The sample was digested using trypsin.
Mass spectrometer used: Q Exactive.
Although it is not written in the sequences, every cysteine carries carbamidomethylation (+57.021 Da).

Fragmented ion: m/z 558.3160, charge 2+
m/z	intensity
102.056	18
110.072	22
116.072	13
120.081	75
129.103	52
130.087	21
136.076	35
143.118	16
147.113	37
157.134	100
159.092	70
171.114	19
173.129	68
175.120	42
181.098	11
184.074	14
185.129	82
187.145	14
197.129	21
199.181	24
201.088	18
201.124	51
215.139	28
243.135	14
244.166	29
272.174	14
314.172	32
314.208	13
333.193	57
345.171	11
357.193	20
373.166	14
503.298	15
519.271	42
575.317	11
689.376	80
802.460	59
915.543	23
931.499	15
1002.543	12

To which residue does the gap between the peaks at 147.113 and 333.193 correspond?
Gap 186.080: tryptophan (W), residue mass 186.079.

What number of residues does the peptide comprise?
Residue count: 9.

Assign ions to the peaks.
m/z 102.056: imm. E
m/z 129.103: y1-H2O
m/z 130.087: y1-NH3
m/z 143.118: int IG-CO
m/z 147.113: y1
m/z 157.134: a2
m/z 159.092: imm. W
m/z 171.114: int IG
m/z 185.129: b2
m/z 201.088: int AE
m/z 215.139: int EI-CO
m/z 243.135: int EI
m/z 314.172: b3
m/z 333.193: y2
m/z 345.171: int WW-CO
m/z 357.193: int GLW
m/z 373.166: int WW
m/z 519.271: y3
m/z 689.376: y5
m/z 802.460: y6
m/z 931.499: y7
m/z 1002.543: y8

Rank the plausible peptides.
- LAEIGLWWK | 99%

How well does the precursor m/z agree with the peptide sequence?
The calculated m/z equals 558.3160; accordingly, the error equals -0.1 ppm.